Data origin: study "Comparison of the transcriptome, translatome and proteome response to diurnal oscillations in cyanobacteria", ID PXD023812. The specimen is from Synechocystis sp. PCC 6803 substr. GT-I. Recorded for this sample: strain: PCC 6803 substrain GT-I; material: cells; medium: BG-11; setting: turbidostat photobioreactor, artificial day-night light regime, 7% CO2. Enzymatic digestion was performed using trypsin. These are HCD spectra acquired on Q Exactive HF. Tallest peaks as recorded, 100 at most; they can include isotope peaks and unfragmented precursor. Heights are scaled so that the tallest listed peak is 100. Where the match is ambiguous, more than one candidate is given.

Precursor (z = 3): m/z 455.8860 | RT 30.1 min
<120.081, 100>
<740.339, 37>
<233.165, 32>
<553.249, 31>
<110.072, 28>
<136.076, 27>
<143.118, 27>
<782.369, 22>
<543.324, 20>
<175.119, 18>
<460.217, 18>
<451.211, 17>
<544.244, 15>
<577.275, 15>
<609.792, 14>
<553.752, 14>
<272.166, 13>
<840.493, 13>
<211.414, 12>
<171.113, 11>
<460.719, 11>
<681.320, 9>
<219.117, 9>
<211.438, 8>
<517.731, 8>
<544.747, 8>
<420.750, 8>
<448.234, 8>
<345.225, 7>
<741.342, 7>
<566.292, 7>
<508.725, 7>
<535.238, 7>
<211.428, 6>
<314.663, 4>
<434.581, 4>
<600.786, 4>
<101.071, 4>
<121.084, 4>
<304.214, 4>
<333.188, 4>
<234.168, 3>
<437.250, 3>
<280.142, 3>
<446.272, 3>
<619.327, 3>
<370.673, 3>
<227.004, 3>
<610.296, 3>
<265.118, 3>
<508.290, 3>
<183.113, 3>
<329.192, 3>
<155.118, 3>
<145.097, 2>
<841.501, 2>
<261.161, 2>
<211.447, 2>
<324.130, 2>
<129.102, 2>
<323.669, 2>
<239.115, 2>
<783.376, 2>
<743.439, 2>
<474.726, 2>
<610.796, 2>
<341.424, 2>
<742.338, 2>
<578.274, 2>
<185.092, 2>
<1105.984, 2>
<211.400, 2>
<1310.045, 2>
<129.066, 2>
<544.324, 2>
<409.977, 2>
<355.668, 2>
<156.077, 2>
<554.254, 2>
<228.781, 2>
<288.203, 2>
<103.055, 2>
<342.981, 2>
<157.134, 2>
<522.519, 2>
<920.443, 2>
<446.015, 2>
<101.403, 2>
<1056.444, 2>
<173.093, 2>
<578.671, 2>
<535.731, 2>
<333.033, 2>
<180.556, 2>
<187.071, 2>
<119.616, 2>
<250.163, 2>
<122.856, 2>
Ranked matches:
* FLADHTN[Deamidated]EYVR [99%]
Modified residues: deamidation on N7
Cleavages seen: 9 of 10
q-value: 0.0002
Protein: Carboxysome assembly protein CcmM (ccmM, P72758)
Protein positions: 415-425
Protein's organism: Synechocystis sp.
Observed mass: 1364.636 Da
Peaks accounted for: 110.07 [imm H]; 120.08 [imm F]; 121.08 [imm F 13C]; 136.08 [imm Y]; 175.12 [y1]; 187.07 [internal AD]; 233.17 [a2]; 234.17 [a2 13C]; 239.12 [internal HT]; 261.16 [b2]; 324.13 [internal ADH]; 437.25 [y3]; 451.21 [y7-H2O²⁺]; 460.22 [y7²⁺]; 460.72 [y7²⁺ 13C]; 508.73 [y8-H2O²⁺]; 517.73 [y8²⁺]; 544.24 [y9-H2O²⁺]; 544.75 [y9-H2O²⁺ 13C]; 553.25 [y9²⁺]; 553.75 [y9²⁺ 13C]; 554.25 [y9²⁺ 13C2]; 566.29 [y4]; 600.79 [y10-H2O²⁺]; 609.79 [y10²⁺]; 610.30 [y10²⁺ 13C]; 610.80 [y10²⁺ 13C2]; 681.32 [y5]; 782.37 [y6]; 783.38 [y6 13C]